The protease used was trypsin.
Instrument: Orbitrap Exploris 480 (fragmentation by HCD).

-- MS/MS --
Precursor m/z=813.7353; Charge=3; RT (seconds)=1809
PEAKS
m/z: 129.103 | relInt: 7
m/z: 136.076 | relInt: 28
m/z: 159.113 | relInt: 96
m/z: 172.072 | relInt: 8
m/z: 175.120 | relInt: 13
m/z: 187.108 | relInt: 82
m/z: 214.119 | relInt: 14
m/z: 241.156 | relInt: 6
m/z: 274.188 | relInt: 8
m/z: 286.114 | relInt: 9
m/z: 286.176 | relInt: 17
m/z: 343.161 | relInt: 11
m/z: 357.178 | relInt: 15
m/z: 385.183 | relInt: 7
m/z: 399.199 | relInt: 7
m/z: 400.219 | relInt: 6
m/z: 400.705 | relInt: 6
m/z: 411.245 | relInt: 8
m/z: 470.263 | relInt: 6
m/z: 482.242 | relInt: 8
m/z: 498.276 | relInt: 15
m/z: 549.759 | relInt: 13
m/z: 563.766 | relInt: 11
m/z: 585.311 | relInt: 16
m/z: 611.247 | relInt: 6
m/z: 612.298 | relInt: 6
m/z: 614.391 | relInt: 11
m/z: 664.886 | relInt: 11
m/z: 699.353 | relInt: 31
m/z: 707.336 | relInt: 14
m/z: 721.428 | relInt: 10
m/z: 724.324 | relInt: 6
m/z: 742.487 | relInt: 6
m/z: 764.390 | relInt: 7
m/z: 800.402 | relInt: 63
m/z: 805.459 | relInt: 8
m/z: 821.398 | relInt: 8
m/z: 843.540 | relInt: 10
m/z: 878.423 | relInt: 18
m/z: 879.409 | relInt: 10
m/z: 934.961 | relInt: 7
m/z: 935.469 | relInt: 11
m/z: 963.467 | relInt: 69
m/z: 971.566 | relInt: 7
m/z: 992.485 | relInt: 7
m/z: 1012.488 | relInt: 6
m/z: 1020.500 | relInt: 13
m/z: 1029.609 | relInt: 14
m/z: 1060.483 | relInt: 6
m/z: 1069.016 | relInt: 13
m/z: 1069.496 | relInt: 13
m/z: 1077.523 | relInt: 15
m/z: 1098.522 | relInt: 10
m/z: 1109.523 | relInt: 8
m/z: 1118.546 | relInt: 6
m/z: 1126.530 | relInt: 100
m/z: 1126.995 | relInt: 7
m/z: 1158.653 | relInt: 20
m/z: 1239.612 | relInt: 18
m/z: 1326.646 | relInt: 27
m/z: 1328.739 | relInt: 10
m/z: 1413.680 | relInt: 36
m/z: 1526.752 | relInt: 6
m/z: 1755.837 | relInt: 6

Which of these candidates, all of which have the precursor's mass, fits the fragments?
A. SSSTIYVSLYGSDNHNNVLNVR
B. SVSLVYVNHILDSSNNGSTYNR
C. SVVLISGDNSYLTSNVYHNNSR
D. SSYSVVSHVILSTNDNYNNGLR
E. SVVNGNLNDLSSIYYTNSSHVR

Answer E: SVVNGNLNDLSSIYYTNSSHVR.

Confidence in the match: 99%
Identified fragments: y9 = 1126.530; a2 = 159.113; b2 = 187.108; y8 = 963.467; y7 = 800.402; y12 = 1413.680; y6 = 699.353; imm(Y) = 136.076; y11 = 1326.646; y10 = 1239.612; y15++ = 878.423; b3 = 286.176; y5 = 585.311; y4 = 498.276; y19++ = 1077.523; y12++ = 707.336; VN internal = 214.119; y1 = 175.120; y19-NH3++ = 1069.016; y18++ = 1020.500; y16++ M+1 = 935.469; LND internal = 343.161; y9++ = 563.766; NGN internal = 286.114; y14++ = 821.398; y3 = 411.245; NG internal = 172.072; y8++ = 482.242; y2 = 274.188; y16++ = 934.961; NGNL internal = 399.199; VNGN internal = 385.183; y13 = 1526.752; y20-NH3++ = 1118.546; y15 = 1755.837; y7++ = 400.705; b4 = 400.219